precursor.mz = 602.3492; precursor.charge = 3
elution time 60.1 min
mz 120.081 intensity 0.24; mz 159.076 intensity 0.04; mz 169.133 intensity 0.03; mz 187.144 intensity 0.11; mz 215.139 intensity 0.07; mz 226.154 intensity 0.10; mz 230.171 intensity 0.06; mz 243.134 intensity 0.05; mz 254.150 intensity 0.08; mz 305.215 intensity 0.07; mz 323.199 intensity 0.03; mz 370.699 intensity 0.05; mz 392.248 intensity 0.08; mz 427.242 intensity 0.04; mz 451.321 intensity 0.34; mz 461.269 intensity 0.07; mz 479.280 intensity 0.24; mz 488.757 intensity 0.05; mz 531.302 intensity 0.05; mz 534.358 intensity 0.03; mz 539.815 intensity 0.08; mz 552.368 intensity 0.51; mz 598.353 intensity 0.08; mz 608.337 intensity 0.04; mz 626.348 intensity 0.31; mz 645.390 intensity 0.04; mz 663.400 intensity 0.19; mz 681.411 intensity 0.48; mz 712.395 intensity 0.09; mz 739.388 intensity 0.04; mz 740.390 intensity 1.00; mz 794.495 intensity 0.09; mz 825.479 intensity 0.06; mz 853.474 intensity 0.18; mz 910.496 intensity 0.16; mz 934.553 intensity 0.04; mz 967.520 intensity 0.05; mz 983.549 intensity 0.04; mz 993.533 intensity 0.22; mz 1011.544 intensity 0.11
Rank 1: [TMTpro]-SSFNLGTIETK[TMTpro] (99%)
Molecular formula: C68[13C]14H135N15[15N]4O25; Calculated monoisotopic mass: 1804.0228 Da; Precursor error: +1.7 ppm; Observed mass: 1804.026 Da
Peak assignments:
mz 120.081 intensity 0.24 F immonium; mz 159.076 intensity 0.04 GT internal; mz 169.133 intensity 0.03 ?; mz 187.144 intensity 0.11 TI-CO internal; mz 215.139 intensity 0.07 TI internal; mz 226.154 intensity 0.10 ?; mz 230.171 intensity 0.06 ?; mz 243.134 intensity 0.05 IE internal; mz 254.150 intensity 0.08 ?; mz 305.215 intensity 0.07 cleaved tag; mz 323.199 intensity 0.03 ?; mz 370.699 intensity 0.05 ?; mz 392.248 intensity 0.08 b1+; mz 427.242 intensity 0.04 ?; mz 451.321 intensity 0.34 y1+; mz 461.269 intensity 0.07 b2-H2O+; mz 479.280 intensity 0.24 b2+; mz 488.757 intensity 0.05 ?; mz 531.302 intensity 0.05 ?; mz 534.358 intensity 0.03 y2-H2O+; mz 539.815 intensity 0.08 ?; mz 552.368 intensity 0.51 y2+; mz 598.353 intensity 0.08 a3+; mz 608.337 intensity 0.04 b3-H2O+; mz 626.348 intensity 0.31 b3+; mz 645.390 intensity 0.04 ?; mz 663.400 intensity 0.19 y3-H2O+; mz 681.411 intensity 0.48 y3+; mz 712.395 intensity 0.09 a4+; mz 739.388 intensity 0.04 ?; mz 740.390 intensity 1.00 b4+; mz 794.495 intensity 0.09 y4+; mz 825.479 intensity 0.06 a5+; mz 853.474 intensity 0.18 b5+; mz 910.496 intensity 0.16 b6+; mz 934.553 intensity 0.04 y6-H2O+; mz 967.520 intensity 0.05 ?; mz 983.549 intensity 0.04 a7+; mz 993.533 intensity 0.22 b7-H2O+; mz 1011.544 intensity 0.11 b7+

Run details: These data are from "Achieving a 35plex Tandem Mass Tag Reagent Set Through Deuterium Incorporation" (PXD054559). The sample comes from Homo sapiens. Sample conditions: material: cells. The peptides come from proteins digested with trypsin. For these spectra the fragmentation method was HCD.